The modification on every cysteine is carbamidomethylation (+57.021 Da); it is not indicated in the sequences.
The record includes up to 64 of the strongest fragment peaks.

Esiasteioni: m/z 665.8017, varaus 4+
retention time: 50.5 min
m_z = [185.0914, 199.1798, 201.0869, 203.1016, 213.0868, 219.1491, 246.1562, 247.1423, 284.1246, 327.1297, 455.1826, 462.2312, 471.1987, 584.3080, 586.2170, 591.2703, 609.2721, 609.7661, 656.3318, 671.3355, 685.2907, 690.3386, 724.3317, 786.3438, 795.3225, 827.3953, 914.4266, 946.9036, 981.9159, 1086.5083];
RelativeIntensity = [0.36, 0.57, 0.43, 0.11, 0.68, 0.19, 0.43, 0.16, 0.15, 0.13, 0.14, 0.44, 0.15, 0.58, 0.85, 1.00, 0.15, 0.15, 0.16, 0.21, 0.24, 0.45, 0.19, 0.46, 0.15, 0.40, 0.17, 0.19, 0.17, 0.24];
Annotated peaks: a2 (199.1798) | y2 (246.1562) | EGP internal (284.1246) | PDN internal (327.1297) | PDNQ internal (455.1826) | y4 (462.2312) | y5 (591.2703) | y6 (690.3386) | y13(2+) (724.3317) | y7 (827.3953) | y17(2+) (946.9036) | y18-NH3(2+) (981.9159)
Candidate peptides:
1) LLPDNQSSNDEGPHSNQHVESEAR	90%
Monoisotopic mass: 2659.1859 Da | Error: -3.1 ppm | Order taken from the database: L1-S7, S8-E11, G12-Q17, S21-E22, A23-R24

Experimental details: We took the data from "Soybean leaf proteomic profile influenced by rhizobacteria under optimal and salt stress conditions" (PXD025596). Species of origin: Glycine max. Experimental condition: material: leaf; setting: growth chamber, vermiculite; time: 28 days after planting. Enzymatic digestion was performed using trypsin. Instrument | Q Exactive HF.